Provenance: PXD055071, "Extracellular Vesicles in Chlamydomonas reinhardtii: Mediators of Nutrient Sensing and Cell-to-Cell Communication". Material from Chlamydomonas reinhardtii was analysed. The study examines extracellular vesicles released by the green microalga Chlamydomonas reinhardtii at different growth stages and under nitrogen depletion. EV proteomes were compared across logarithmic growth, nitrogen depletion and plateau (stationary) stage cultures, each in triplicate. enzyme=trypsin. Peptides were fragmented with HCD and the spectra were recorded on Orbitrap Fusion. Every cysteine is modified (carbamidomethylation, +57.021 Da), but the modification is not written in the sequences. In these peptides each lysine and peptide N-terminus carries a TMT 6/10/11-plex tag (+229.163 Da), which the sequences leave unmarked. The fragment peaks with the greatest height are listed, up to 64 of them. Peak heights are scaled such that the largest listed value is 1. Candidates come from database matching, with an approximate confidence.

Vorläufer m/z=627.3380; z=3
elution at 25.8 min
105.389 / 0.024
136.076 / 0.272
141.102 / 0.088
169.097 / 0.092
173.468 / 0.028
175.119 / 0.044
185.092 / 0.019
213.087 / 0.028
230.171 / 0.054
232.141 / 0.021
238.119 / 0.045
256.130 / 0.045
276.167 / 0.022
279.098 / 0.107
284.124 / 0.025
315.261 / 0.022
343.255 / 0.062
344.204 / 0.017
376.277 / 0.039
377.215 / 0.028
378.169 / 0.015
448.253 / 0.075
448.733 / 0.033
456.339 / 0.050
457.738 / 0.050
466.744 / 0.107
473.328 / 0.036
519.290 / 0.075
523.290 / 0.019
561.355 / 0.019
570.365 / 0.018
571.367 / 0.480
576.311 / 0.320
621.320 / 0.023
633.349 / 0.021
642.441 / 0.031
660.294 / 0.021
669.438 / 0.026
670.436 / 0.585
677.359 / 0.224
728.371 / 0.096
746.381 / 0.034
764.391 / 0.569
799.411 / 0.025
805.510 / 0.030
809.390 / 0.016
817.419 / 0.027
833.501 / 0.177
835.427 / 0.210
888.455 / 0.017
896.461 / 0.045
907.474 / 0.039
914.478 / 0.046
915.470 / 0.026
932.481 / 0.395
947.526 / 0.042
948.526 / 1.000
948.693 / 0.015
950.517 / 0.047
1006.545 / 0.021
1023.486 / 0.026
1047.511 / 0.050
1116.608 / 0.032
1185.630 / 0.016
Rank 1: ILDVYDPASTGAATTR
Confidence in the match: 0.99
Mods: only the fixed ones
Chemical formula: C79[13C]4H135N20[15N]O28
Monoisotopic mass: 1878.9890 Da
Precursor mass error: +1.7 ppm
Matched intensity: 87%
Cleavages seen: 15 of 15
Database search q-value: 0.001
Source protein: Peptidase S8/S53 domain-containing protein (CHLRE_16g685250v5, A0A2K3CUS3)
Assignments:
105.389 / 0.024 <none>
136.076 / 0.272 <immonium Y>
141.102 / 0.088 <internal PA-CO>
169.097 / 0.092 <internal PA>
173.468 / 0.028 <none>
175.119 / 0.044 <y1>
185.092 / 0.019 <internal DP-CO>
213.087 / 0.028 <internal DP>
230.171 / 0.054 <tag ion>
232.141 / 0.021 <none>
238.119 / 0.045 <internal PAS-H2O>
256.130 / 0.045 <internal PAS>
276.167 / 0.022 <y2>
279.098 / 0.107 <internal YD>
284.124 / 0.025 <internal DPA>
315.261 / 0.022 <a1>
343.255 / 0.062 <b1>
344.204 / 0.017 <none>
376.277 / 0.039 <none>
377.215 / 0.028 <y3>
378.169 / 0.015 <internal DVY>
448.253 / 0.075 <y4>
448.733 / 0.033 <none>
456.339 / 0.050 <b2>
457.738 / 0.050 <y10-H2O++>
466.744 / 0.107 <y10++>
473.328 / 0.036 <none>
519.290 / 0.075 <y5>
523.290 / 0.019 <none>
561.355 / 0.019 <none>
570.365 / 0.018 <none>
571.367 / 0.480 <b3>
576.311 / 0.320 <y6>
621.320 / 0.023 <none>
633.349 / 0.021 <none>
642.441 / 0.031 <a4>
660.294 / 0.021 <none>
669.438 / 0.026 <none>
670.436 / 0.585 <b4>
677.359 / 0.224 <y7>
728.371 / 0.096 <none>
746.381 / 0.034 <y8-H2O>
764.391 / 0.569 <y8>
799.411 / 0.025 <none>
805.510 / 0.030 <none>
809.390 / 0.016 <none>
817.419 / 0.027 <y9-H2O>
833.501 / 0.177 <b5>
835.427 / 0.210 <y9>
888.455 / 0.017 <none>
896.461 / 0.045 <none>
907.474 / 0.039 <none>
914.478 / 0.046 <y10-H2O>
915.470 / 0.026 <none>
932.481 / 0.395 <y10>
947.526 / 0.042 <none>
948.526 / 1.000 <b6>
948.693 / 0.015 <none>
950.517 / 0.047 <none>
1006.545 / 0.021 <none>
1023.486 / 0.026 <none>
1047.511 / 0.050 <y11>
1116.608 / 0.032 <b8>
1185.630 / 0.016 <b9-H2O>